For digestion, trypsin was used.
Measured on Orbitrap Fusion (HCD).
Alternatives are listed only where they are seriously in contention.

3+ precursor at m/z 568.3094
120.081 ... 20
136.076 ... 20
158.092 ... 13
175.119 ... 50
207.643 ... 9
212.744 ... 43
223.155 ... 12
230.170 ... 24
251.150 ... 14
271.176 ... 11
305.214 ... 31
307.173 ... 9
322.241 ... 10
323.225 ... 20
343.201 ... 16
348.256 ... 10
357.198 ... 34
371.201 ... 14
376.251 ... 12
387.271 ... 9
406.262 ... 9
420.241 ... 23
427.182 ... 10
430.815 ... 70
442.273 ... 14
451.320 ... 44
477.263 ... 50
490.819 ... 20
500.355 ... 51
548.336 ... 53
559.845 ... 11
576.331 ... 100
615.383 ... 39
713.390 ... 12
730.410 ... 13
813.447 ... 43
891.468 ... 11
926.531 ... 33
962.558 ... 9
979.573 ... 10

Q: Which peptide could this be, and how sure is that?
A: {"(+304.21)-DGVHLM(+15.99)DDIVIR": "high, 99%"}

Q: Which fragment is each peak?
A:
mz,ion
576.331,b3
548.336,a3
500.355,y4
175.119,y1
477.263,b2
813.447,y7-CH4SO
615.383,y5
357.198,b4++
926.531,y8-CH4SO
305.214,tag ion
420.241,b1
251.150,int. HL
158.092,y1-NH3
730.410,y6
713.390,b4
223.155,int. HL-CO
271.176,y2-NH3
387.271,y3

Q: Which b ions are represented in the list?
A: b1, b2, b3 and b4.

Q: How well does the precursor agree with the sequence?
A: A theoretical m/z of 568.3088 puts the error at +1.1 ppm.

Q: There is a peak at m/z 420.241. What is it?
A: It is b1 at m/z 420.241: the first residue (D), charge 1+.